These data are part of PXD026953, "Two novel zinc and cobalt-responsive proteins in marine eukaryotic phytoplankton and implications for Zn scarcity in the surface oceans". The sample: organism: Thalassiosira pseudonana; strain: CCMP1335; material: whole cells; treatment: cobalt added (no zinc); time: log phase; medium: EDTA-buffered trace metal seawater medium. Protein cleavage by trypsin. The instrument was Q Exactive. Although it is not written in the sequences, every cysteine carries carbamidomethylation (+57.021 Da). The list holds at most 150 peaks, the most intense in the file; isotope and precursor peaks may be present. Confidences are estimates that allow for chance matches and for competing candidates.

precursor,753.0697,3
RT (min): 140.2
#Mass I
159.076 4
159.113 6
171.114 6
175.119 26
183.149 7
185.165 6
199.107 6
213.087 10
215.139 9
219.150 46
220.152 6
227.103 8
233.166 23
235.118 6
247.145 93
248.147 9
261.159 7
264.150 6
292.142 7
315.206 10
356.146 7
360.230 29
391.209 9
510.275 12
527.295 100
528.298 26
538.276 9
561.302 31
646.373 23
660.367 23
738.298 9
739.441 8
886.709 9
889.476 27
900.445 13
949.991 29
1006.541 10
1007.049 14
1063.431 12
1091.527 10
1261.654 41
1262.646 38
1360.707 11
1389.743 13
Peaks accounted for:
internal-TG 159.076
internal-GI 171.114
y1 175.119
a2 219.150
a2 isotope 220.152
internal-FI-CO 233.166
internal-PH 235.118
b2 247.145
b2 isotope 248.147
internal-FI 261.159
internal-GPH 292.142
b3 360.230
internal-GPHV 391.209
b10++ 527.295
y5 561.302
y6 660.367
y9 889.476
y11 1091.527
y13 1261.654
y14 1360.707
Candidates: {"VFIVFGPHVGISDTGAVGTVER": "highly likely"}
PTMs: none
Molecular formula: C103H161N27O30
Calculated monoisotopic mass: 2256.1903 Da
Share of listed intensity explained: 63%
Neutral mass: 2256.187 Da
Stretches of unproven order: V1-F2, V4-H8, S12-D13, T14-A16, G18-E21